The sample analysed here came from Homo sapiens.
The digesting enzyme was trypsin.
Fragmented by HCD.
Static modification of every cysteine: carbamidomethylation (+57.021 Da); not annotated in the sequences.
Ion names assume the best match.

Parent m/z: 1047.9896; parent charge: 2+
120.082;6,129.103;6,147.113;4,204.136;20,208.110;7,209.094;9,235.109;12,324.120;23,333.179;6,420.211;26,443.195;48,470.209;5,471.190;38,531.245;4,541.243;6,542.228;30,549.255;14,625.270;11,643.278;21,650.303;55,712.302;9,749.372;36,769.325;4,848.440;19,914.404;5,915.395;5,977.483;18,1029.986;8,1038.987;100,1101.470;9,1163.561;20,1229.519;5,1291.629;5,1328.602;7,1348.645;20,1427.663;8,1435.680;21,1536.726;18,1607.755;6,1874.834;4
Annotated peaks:
147.113 → y1+
204.136 → y2+
333.179 → y3+
420.211 → y4+
549.255 → y5+
650.303 → y6+
749.372 → y7+
848.440 → y8+
977.483 → y9+
1163.561 → y10+
1291.629 → y11+
1348.645 → y12+
1435.680 → y13+
1536.726 → y14+
1607.755 → y15+
129.103 → y1-H2O+
531.245 → y5-H2O+
208.110 → b2-H2O+
209.094 → b2-NH3+
324.120 → b3-NH3+
470.209 → b4-H2O+
471.190 → b4-NH3+
541.243 → b5-H2O+
542.228 → b5-NH3+
643.278 → b6-NH3+
914.404 → b9-H2O+
915.395 → b9-NH3+
1101.470 → b10-NH3+
1229.519 → b11-H2O+
1328.602 → b12-H2O+
1427.663 → b13-H2O+
1874.834 → b17-NH3+
1038.987 → precursor-H2O++
120.082 → imm(F)
Best match: QPDFATSGQWEVVTESEGK
P(correct): 99%
Theoretical neutral mass: 2093.9542 Da | Mass error: +5.0 ppm | Explained intensity: 86% | Bond coverage: 15 of 18 | From protein: Flavin-containing monooxygenase 5 (FMO5, P49326) | Protein's organism: Homo sapiens | Order not shown by the fragments: Q1-F4